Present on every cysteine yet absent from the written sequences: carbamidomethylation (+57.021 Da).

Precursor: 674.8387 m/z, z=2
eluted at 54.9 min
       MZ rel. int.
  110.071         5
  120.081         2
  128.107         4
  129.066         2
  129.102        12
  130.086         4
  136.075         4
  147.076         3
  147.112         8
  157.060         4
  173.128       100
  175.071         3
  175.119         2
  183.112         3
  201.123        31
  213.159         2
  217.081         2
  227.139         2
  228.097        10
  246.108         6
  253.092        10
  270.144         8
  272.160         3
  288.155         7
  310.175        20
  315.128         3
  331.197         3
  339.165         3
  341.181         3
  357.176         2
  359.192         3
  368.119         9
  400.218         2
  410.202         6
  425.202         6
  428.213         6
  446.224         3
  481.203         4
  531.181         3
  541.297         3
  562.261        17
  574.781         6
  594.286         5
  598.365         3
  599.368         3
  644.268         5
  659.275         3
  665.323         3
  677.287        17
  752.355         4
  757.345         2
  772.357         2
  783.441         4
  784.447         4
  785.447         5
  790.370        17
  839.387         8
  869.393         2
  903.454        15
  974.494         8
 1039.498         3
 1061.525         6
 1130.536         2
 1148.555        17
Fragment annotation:
- y1, 147.112
- y2, 310.175
- y3, 425.202
- y4, 562.261
- y5, 677.287
- y6, 790.370
- y7, 903.454
- y8, 974.494
- y9, 1061.525
- y10, 1148.555
- y10++, 574.781
- b2, 201.123
- b3, 288.155
- b5, 446.224
- b10, 1039.498
- y1-H2O, 129.102
- y1-NH3, 130.086
- y5-H2O, 659.275
- y6-H2O, 772.357
- y10-H2O, 1130.536
- b2-H2O, 183.112
- b3-H2O, 270.144
- b4-H2O, 357.176
- b5-H2O, 428.213
- b6-H2O, 541.297
- a2, 173.128
- internal SS-CO, 147.076
- internal SS-H2O, 157.060
- internal SS, 175.071
- internal SSA-H2O, 228.097
- internal SSA, 246.108
- internal DH, 253.092
- internal SAL, 272.160
- internal LSSA, 359.192
- internal DHD, 368.119
- internal IDHD, 481.203
- internal DHDY, 531.181
- imm H, 110.071
- imm Y, 136.075
Candidate sequences:
- SLSSALIDHDYK - 99%
Molecular formula: C59H93N15O21
Precursor error: -3.1 ppm
Backbone bonds with an ion: 10 of 11
Neutral mass: 1347.663 Da

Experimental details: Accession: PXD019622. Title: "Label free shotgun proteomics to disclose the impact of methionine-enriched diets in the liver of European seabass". The sample derives from Dicentrarchus labrax. Liver protein extracted in urea/thiourea/CHAPS, 2-D cleanup, SP3 preparation, Trypsin/LysC digestion; nanoLC on 50 cm C18 EASY-Spray column coupled to Q Exactive, positive DDA top-10 HCD; TOP3 precursor-intensity label-free quantification. Recorded for this sample: material: liver; time: 85 days of feeding. Enzyme used for proteolysis: trypsin. The experiment used Q Exactive as its mass spectrometer.